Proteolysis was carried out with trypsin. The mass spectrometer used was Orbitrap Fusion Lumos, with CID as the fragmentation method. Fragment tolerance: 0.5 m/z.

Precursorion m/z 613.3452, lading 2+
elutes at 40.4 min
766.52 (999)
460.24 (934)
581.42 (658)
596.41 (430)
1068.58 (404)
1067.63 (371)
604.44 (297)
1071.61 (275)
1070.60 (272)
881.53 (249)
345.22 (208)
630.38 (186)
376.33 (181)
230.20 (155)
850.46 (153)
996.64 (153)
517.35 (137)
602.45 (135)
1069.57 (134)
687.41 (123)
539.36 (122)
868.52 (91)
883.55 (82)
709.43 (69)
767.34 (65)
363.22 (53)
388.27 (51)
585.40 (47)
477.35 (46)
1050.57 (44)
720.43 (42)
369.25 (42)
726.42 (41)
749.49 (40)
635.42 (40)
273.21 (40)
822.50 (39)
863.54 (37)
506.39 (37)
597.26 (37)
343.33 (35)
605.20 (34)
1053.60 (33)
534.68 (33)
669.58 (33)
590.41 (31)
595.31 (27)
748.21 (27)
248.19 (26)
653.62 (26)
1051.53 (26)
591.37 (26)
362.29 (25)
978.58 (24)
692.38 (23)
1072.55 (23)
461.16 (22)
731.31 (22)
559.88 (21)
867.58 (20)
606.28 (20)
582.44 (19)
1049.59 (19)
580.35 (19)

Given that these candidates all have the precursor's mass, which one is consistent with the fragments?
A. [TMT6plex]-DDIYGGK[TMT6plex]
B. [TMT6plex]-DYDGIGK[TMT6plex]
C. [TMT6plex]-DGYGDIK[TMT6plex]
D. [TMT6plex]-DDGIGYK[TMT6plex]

Answer: D

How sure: 99%
Ions assigned: b1 345.22, y1 376.33, b2 460.24, b2 iso1 461.16, b3 517.35, y2 539.36, y3 596.41, y3 iso1 597.26, parent-H2O++ 604.44, b4 630.38, b5 687.41, y4-NH3 692.38, y4 709.43, y5-NH3 749.49, y5 766.52, y5 iso1 767.34, a6 822.50, b6 850.46, y6-H2O 863.54, y6 881.53